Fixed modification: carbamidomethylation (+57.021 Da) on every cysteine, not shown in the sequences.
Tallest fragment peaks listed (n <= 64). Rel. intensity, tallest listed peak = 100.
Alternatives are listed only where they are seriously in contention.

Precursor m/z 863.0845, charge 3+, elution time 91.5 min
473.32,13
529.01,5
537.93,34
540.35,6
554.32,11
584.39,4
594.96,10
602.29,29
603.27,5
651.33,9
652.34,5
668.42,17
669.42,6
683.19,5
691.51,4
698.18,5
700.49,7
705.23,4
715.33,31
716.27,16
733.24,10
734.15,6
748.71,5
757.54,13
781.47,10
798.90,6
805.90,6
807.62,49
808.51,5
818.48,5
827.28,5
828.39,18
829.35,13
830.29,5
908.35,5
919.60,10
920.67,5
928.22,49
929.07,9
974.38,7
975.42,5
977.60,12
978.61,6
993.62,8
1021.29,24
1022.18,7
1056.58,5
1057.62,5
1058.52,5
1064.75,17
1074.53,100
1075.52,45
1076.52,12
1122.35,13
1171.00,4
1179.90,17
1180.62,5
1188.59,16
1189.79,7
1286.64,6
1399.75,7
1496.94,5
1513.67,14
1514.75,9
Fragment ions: 473.32 -> y4+, 602.29 -> y5+, 977.60 -> y8+, 1074.53 -> y9+, 537.93 -> y9++, 1188.59 -> y10+, 594.96 -> y10++, 651.33 -> y11++, 807.62 -> y14++, 928.22 -> y16++, 1021.29 -> y17++, 1064.75 -> y18++, 1122.35 -> y19++, 1179.90 -> y20++, 733.24 -> b6+, 974.38 -> b8+, 1286.64 -> b11+, 1399.75 -> b12+, 700.49 -> b12++, 1513.67 -> b13+, 757.54 -> b13++, 805.90 -> b14++, 993.62 -> b17++, 584.39 -> y5-H2O+, 828.39 -> b7-H2O+, 705.23 -> a6+, 715.33 -> y6+ or y12++, 603.27 -> y5+ isotope, 829.35 -> b7-H2O+ isotope, 975.42 -> b8+ isotope, 978.61 -> y8+ isotope, 1075.52 -> y9+ isotope, 1189.79 -> y10+ isotope, 1514.75 -> b13+ isotope
Assignment: NDDDSWIKPSQLNPDFLEIQGR (99%)
Chemical formula: C113H171N31O39; Precursor error: -1.3 ppm; Intensity explained: 75%; Backbone bonds with an ion: 12 of 21; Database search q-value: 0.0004; Protein match: P95 outer membrane protein (P95, Q601C2); Position in protein: 258-279; Species: Mesomycoplasma hyopneumoniae; Neutral mass: 2586.232 Da

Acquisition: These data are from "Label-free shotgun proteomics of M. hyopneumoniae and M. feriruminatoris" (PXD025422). Organisms in this study: Mesomycoplasma hyopneumoniae 232 and Mycoplasma feriruminatoris. Conditions of this sample: strain: 232; material: cells; medium: Hayflick medium without glucose with 0.5% sodium pyruvate; time: 48 h growth. Proteins were subjected to digestion with trypsin. The instrument was LTQ Orbitrap Velos, and the fragmentation method was CID. Low-resolution MS/MS; allow 0.5 m/z on fragment masses.